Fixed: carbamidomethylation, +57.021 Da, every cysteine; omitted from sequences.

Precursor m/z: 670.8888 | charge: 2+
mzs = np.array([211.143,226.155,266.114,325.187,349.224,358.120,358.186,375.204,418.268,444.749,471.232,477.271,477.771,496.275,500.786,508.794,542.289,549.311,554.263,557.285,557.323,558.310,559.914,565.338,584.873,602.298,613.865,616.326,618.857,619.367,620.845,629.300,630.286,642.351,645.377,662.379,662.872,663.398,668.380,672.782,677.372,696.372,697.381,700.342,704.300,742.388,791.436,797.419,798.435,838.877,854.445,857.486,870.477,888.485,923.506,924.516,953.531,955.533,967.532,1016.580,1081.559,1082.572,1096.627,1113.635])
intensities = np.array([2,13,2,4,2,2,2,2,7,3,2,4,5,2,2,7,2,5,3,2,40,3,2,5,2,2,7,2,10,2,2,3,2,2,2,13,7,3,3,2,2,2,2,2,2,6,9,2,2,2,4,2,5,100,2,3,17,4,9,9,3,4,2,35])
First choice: NLPKPELMTGIK 99%
Elemental formula: C60H105N15O17S
Precursor error: +7.2 ppm
Matched intensity: 64%
Bonds covered: 8 of 11
Annotated peaks:
ion	m/z
y8	888.485
y10^2	557.323
y10	1113.635
int(PK)	226.155
y9	1016.580
y7	791.436
y9^2	508.794
y11^2	613.865
y4	418.268
int(PKPEL)	565.338
y8-H2O	870.477
y5	549.311
b3	325.187
int(PELMTG)	629.300
y8^2	444.749
b10	1081.559
y10-NH3	1096.627
int(PELM)	471.232
int(PKPELM)	696.372
b8	923.506
int(LP)	211.143

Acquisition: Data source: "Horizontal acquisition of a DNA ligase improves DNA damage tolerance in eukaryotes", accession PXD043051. Species of origin: Adineta vaga. Recorded for this sample: material: whole animal soluble protein extract. Peptides were produced with trypsin as the protease. Analysis was carried out on timsTOF Pro.